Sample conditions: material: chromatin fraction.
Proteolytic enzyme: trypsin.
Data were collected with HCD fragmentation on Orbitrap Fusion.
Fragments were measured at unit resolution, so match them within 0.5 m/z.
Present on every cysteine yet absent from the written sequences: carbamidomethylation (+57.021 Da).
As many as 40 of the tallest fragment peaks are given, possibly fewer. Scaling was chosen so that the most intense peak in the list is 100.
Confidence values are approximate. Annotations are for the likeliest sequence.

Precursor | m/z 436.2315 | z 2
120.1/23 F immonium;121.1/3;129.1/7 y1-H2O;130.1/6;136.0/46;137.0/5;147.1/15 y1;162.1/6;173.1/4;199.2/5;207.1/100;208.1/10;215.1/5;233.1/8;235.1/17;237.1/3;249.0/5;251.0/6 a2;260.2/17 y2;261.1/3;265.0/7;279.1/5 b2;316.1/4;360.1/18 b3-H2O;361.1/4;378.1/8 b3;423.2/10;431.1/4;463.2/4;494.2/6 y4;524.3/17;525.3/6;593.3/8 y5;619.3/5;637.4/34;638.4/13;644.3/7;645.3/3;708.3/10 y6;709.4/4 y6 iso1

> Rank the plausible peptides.
YDVSFLK
Reliability: 98%

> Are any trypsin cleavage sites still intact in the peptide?
No missed cleavages.